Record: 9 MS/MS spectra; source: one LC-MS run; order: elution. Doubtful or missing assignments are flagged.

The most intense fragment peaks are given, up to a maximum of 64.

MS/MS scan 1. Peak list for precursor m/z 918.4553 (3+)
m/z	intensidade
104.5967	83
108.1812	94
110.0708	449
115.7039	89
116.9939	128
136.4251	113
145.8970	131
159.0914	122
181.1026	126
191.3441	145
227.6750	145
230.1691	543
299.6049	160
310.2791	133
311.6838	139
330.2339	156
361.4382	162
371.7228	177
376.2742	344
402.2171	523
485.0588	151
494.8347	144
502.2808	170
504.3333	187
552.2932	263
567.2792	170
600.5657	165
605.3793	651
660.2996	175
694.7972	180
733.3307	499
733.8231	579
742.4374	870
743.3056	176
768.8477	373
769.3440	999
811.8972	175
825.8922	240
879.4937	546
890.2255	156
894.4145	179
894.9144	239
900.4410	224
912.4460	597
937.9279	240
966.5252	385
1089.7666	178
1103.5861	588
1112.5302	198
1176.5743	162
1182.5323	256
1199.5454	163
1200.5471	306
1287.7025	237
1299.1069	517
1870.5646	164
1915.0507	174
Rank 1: [TMT6plex]-GN[Deamidated]TYTC[Carbamidomethyl]SVSHEALHSHHTQK[TMT6plex] [70%]
Labelled peaks: 769.3440 -> b12^2; 742.4374 -> y4; 605.3793 -> y3; 912.4460 -> prec-H2O^3; 1103.5861 -> y7; 733.8231 -> b11^2; 879.4937 -> y5; 230.1691 -> cleaved tag; 402.2171 -> b2; 110.0708 -> immonium H; 966.5252 -> y6; 376.2742 -> y1; 1200.5471 -> b9; 552.2932 -> y7^2; 1182.5323 -> b9-H2O; 937.9279 -> b15^2; 825.8922 -> b13^2; 894.9144 -> b14^2 iso1; 1287.7025 -> y9; 504.3333 -> y2; 894.4145 -> b14^2; 371.7228 -> y4^2; 660.2996 -> b10-H2O^2; 1176.5743 -> y18^2

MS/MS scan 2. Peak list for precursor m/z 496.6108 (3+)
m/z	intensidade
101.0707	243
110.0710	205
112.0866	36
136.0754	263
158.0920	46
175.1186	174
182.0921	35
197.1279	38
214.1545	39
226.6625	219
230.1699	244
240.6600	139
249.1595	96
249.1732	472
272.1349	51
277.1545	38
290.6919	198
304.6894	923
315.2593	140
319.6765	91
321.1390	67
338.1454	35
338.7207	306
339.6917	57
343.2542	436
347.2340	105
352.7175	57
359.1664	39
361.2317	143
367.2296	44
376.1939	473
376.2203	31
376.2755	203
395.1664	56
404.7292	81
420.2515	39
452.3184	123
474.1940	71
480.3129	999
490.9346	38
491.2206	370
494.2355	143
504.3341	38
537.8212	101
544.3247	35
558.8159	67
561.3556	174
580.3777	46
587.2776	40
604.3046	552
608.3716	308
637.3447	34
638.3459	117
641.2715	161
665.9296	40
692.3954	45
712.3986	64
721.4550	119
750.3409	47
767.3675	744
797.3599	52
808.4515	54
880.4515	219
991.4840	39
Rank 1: [TMT6plex]-IHQLYLDSNR [99%]
Precursor error: +0.7 ppm
Bonds covered: 8 of 9
Protein's organism: Felis catus
Labelled peaks: 480.3129 -> b2; 304.6894 -> b3^2; 767.3675 -> y6; 604.3046 -> y5; 376.1939 -> y3; 343.2542 -> b1; 491.2206 -> y4; 608.3716 -> b3; 136.0754 -> immonium Y; 230.1699 -> cleaved tag; 101.0707 -> immonium Q; 880.4515 -> y7; 110.0710 -> immonium H; 175.1186 -> y1; 361.2317 -> b4^2; 315.2593 -> a1; 240.6600 -> b2^2; 452.3184 -> a2; 721.4550 -> b4; 249.1595 -> int(LY-CO); 474.1940 -> y4-NH3; 352.7175 -> b4-NH3^2; 272.1349 -> y2-NH3; 750.3409 -> y6-NH3; 580.3777 -> a3; 158.0920 -> y1-NH3; 587.2776 -> y5-NH3; 991.4840 -> y8-NH3; 359.1664 -> y3-NH3; 490.9346 -> prec-NH3^3; 277.1545 -> int(LY); 112.0866 -> immonium R-NH3

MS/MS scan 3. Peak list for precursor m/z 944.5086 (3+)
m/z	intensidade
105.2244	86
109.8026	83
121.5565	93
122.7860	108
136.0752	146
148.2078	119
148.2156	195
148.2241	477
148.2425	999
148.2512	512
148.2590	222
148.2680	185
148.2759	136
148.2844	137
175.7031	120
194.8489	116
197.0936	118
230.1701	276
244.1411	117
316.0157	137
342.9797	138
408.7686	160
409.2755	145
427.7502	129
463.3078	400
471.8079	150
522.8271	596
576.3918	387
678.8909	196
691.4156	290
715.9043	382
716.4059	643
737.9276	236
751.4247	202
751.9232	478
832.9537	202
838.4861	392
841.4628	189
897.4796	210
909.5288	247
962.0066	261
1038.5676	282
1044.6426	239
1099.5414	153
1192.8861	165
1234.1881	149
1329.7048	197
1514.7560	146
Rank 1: [TMT6plex]-K[TMT6plex]QTIDNSQGAYQ[Deamidated]EAFDISK[TMT6plex] [60%] or [TMT6plex]-K[TMT6plex]QTIDNSQGAYQEAFDISK[TMT6plex] via the M+1 peak [25%] or [TMT6plex]-K[TMT6plex]QTIDN[Deamidated]SQGAYQEAFDISK[TMT6plex] [5%]
Protein's organism: Felis catus
Labelled peaks for the first candidate: 716.4059 -> b9^2 iso1; 522.8271 -> b5^2; 463.3078 -> y2; 838.4861 -> y5; 576.3918 -> y3; 715.9043 -> b9^2; 691.4156 -> y4; 1038.5676 -> y7; 230.1701 -> cleaved tag; 962.0066 -> b13^2; 909.5288 -> y6; 1044.6426 -> b5; 897.4796 -> b12^2; 751.4247 -> b10^2; 832.9537 -> b11^2; 408.7686 -> b3^2; 136.0752 -> immonium Y

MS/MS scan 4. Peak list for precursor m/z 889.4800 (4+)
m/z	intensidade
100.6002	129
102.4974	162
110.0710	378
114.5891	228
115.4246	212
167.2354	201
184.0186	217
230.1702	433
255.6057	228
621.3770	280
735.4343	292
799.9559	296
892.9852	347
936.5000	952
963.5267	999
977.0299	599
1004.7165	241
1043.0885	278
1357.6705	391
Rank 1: [TMT6plex]-ETVK[TMT6plex]PVEVEEGESVILPC[Carbamidomethyl]HPPPSAEPLR via the M+1 peak [90%]
Bonds covered: 7 of 27
Protein's organism: Felis catus
Labelled peaks: 963.5267 -> y9; 936.5000 -> b13^2; 977.0299 -> b14-H2O^2; 230.1702 -> cleaved tag; 1357.6705 -> y12; 110.0710 -> immonium H; 892.9852 -> b12^2; 799.9559 -> b10^2; 735.4343 -> b9^2; 621.3770 -> b7^2

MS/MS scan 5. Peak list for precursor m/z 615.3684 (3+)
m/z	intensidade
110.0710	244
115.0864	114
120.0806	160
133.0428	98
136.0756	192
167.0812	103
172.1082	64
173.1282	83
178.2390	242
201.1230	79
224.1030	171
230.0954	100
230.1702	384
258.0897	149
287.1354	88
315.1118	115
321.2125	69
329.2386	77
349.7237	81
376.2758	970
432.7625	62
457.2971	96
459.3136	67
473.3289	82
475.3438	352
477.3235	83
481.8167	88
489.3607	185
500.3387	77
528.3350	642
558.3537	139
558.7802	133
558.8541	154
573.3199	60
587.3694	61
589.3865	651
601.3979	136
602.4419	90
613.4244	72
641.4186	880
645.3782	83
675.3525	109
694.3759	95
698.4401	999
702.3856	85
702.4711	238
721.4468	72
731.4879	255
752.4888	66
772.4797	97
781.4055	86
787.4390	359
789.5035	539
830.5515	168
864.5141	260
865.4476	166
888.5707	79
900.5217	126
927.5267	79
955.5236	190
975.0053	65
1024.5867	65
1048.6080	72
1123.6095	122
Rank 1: [TMT6plex]-VAGAIGPC[Carbamidomethyl]VSLNVK[TMT6plex] via the M+1 peak [99%]
Bonds covered: 12 of 13
Protein's organism: Felis catus
Labelled peaks: 698.4401 -> b6; 376.2758 -> y1; 641.4186 -> b5; 589.3865 -> y3; 528.3350 -> b4; 789.5035 -> y5; 230.1702 -> cleaved tag; 475.3438 -> y2; 702.4711 -> y4; 955.5236 -> b8; 258.0897 -> int(PC[Carbamidomethyl]); 1123.6095 -> b10-H2O; 315.1118 -> int(GPC[Carbamidomethyl]); 230.0954 -> int(PC[Carbamidomethyl]-CO); 133.0428 -> immonium C(cam); 772.4797 -> y5-NH3; 457.2971 -> b3; 173.1282 -> int(SL-CO); 927.5267 -> a8; 201.1230 -> int(SL); 888.5707 -> y6; 329.2386 -> b1; 500.3387 -> a4; 1048.6080 -> y7; 613.4244 -> a5

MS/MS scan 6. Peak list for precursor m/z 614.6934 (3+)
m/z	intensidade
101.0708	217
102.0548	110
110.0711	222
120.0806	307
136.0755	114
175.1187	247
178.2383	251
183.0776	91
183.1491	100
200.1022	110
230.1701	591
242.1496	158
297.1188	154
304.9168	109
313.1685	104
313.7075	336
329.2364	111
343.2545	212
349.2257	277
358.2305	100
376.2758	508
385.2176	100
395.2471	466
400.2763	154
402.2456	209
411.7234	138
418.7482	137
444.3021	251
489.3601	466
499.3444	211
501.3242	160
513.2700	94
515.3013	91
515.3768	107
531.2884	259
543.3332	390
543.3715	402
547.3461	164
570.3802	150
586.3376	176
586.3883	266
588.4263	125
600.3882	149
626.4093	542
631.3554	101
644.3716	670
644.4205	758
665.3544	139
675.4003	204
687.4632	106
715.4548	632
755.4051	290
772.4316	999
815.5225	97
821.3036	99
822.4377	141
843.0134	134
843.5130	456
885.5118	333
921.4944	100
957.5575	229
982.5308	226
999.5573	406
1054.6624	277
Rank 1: [TMT6plex]-GIFQM[Oxidation]VSGSTVLK[TMT6plex] via the M+1 peak [90%]
Bonds covered: 8 of 12
Protein's organism: Felis catus
Labelled peaks: 230.1701 -> cleaved tag; 376.2758 -> y1; 489.3601 -> y2; 120.0806 -> immonium F; 101.0708 -> immonium Q; 675.4003 -> b4; 547.3461 -> b3; 400.2763 -> b2; 822.4377 -> b5; 588.4263 -> y3; 921.4944 -> b6; 815.5225 -> y6-H2O

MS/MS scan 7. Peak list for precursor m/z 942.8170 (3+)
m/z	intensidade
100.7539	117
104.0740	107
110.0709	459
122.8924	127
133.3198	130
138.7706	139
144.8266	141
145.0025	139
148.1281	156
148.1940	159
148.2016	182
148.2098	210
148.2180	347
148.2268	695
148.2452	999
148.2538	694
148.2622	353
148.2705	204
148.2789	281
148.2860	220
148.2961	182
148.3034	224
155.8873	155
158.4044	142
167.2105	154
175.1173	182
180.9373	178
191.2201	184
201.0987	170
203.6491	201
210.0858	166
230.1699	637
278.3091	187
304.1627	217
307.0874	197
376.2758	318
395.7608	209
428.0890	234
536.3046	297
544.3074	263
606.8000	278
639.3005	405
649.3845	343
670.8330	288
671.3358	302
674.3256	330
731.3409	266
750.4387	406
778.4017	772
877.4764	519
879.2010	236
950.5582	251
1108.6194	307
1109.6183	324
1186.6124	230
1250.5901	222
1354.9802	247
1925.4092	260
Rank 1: [TMT6plex]-AYWQVHM[Oxidation]DQVDVGTSLTLC[Carbamidomethyl]K[TMT6plex] via the M+1 peak [90%]
Bonds covered: 8 of 19
Labelled peaks: 778.4017 -> b4; 230.1699 -> cleaved tag; 877.4764 -> b5; 110.0709 -> immonium H; 750.4387 -> y4; 649.3845 -> y3; 1109.6183 -> y8 iso1; 376.2758 -> y1; 1108.6194 -> y8; 536.3046 -> y2; 950.5582 -> y6

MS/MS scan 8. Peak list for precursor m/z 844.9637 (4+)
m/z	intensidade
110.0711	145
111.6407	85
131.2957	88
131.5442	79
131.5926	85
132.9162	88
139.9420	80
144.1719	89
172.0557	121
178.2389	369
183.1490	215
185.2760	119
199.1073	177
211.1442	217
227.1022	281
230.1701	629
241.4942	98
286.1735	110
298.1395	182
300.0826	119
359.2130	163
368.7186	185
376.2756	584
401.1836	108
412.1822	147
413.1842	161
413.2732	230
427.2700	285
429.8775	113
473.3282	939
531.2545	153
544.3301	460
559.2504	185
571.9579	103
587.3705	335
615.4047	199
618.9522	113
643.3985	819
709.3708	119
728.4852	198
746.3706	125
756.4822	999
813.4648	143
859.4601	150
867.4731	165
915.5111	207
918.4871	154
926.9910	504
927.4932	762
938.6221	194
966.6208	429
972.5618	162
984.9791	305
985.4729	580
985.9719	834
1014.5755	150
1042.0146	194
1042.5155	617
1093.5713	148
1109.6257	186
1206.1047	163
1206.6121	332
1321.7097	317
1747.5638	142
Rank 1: K[TMT6plex]GEVLPLPEANFPSFSLPDHSNALNPK[TMT6plex] [85%]
Precursor error: +0.7 ppm
Bonds covered: 12 of 26
Protein's organism: Felis catus
Labelled peaks: 756.4822 -> b5; 473.3282 -> y2; 643.3985 -> b4; 927.4932 -> y15^2 iso1; 230.1701 -> cleaved tag; 376.2756 -> y1; 926.9910 -> y15^2; 544.3301 -> b3; 966.6208 -> b7; 587.3705 -> y3; 1206.6121 -> y20^2 iso1; 1321.7097 -> y10; 427.2700 -> b6^2; 615.4047 -> a4; 728.4852 -> a5; 938.6221 -> a7; 1109.6257 -> y8; 559.2504 -> int(PEANF); 298.1395 -> int(PEA); 1206.1047 -> y20^2; 972.5618 -> y7; 918.4871 -> y15-NH3^2; 412.1822 -> int(PEAN); 110.0711 -> immonium H

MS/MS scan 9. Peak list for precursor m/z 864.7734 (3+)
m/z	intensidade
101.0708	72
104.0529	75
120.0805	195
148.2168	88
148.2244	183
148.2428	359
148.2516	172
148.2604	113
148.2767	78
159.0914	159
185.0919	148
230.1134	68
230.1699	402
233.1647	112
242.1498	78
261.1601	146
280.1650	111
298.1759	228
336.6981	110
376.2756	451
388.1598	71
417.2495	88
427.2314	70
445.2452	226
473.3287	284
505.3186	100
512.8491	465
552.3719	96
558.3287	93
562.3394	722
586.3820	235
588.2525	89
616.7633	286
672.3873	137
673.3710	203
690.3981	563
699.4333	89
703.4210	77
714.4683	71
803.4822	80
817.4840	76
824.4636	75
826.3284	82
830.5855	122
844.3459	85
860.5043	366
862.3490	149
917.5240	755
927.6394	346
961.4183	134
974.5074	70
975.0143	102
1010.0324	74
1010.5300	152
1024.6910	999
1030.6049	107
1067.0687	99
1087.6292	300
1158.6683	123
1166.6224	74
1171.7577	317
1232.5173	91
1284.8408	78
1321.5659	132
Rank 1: SGWGSGGMAAVMTGALAGIGGIQGEK[TMT6plex] [99%]
Precursor error: -2.1 ppm
Bonds covered: 14 of 25
Protein's organism: Felis catus
Labelled peaks: 917.5240 -> y7; 562.3394 -> y3; 690.3981 -> y4; 376.2756 -> y1; 230.1699 -> cleaved tag; 860.5043 -> y6; 1087.6292 -> y9; 673.3710 -> y4-NH3; 159.0914 -> immonium W; 862.3490 -> b10; 672.3873 -> y4-H2O; 961.4183 -> b11; 1321.5659 -> b15; 1158.6683 -> y10; 336.6981 -> y4-H2O^2; 1030.6049 -> y8; 505.3186 -> y2; 1232.5173 -> b14-H2O; 844.3459 -> b10-H2O; 803.4822 -> y5; 242.1498 -> int(AAV); 104.0529 -> immonium M; 101.0708 -> immonium Q; 388.1598 -> b4; 230.1134 -> int(TGA)

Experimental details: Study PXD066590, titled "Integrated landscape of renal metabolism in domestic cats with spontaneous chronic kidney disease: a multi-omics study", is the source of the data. The sample was obtained from Felis catus. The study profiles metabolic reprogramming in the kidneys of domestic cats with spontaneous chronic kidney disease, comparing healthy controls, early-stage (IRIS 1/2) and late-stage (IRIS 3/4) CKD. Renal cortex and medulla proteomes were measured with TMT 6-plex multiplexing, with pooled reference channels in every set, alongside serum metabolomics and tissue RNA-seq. Sample conditions: material: kidney medulla. Enzyme used for proteolysis: trypsin. Spectra from Orbitrap Fusion Lumos.